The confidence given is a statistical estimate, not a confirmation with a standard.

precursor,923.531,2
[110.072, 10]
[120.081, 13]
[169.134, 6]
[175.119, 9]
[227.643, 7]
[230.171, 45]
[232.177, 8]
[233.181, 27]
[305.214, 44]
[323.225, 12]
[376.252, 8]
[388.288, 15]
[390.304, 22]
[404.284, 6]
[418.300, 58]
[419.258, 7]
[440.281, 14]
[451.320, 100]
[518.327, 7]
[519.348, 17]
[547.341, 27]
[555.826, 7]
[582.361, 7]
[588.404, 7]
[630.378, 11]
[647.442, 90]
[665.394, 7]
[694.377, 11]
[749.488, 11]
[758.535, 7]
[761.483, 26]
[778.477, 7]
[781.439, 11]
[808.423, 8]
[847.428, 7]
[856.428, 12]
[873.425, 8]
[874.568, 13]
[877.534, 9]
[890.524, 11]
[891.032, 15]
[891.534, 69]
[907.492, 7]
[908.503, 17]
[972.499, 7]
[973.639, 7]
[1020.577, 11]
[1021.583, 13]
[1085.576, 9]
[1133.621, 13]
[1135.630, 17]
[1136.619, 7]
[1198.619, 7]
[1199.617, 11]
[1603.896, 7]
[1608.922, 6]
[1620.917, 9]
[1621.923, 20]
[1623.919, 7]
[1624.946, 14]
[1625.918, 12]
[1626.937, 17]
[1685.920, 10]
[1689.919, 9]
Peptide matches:
1. [+304.2071]-LEM[+31.9898]YVLNPVK[+304.2071] - 0.90
Modified residues: a TMTpro tag on the N-terminus, dioxidation on M3 and a TMTpro tag on K10
Formula: C72[13C]14H142N14[15N]4O23S
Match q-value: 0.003
From protein: Microtubule-associated protein 1B (MAP1B, P46821)
Residues: 420-429
Precursor neutral mass: 1845.047 Da
Identified fragments: tag ion (305.214) | a1 (390.304) | b1 (418.300) | y1 (451.320) | a2 (519.348) | b2 (547.341) | y3 (647.442) | y4 (761.483) | b4 (873.425) | y5 (874.568) | b5 (972.499) | y6 (973.639) | b6 (1085.576) | b7 (1199.617)

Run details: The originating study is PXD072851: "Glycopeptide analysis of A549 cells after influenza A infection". Experimental condition: organism: Homo sapiens; influenza A virus; strain: A549; material: cells; fraction: F14. Proteins were cut into peptides with trypsin. Ion dissociation was performed by HCD.